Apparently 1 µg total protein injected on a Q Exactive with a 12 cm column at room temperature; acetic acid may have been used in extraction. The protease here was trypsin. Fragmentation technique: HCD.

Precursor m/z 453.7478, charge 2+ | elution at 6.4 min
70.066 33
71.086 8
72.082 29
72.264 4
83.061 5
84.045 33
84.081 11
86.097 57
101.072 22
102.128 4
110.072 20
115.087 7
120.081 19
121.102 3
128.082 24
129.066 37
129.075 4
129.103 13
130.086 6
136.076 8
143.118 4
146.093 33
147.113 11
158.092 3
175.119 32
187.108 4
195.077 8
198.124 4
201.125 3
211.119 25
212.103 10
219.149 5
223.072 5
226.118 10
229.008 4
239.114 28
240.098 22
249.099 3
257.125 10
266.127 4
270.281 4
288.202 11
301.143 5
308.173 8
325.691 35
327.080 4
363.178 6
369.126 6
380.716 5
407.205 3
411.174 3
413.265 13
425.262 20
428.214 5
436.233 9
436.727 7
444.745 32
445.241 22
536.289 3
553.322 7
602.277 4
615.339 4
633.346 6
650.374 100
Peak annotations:
650.37 y5
86.10 imm(L/I)
325.69 y5++
70.07 imm(P)
84.05 imm(Q-NH3)
175.12 y1
444.75 precursor-H2O++
239.11 b2-H2O
101.07 a1
240.10 b2-NH3
445.24 precursor-NH3++
425.26 y3
110.07 imm(H)
288.20 y2
257.13 b2
226.12 int. QP
553.32 y4
363.18 int. PQH
633.35 y5-NH3
301.14 b5-H2O++
266.13 int. QH
198.12 int. QP-CO
536.29 y4-NH3
158.09 y1-NH3
Assignment: QQPQHIR, probability 0.90
Monoisotopic mass: 905.4831 Da
Mass error: -2.3 ppm
Backbone bonds with an ion: 5 of 6
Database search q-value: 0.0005
Observed mass: 905.481 Da
Residues the ladder does not order: none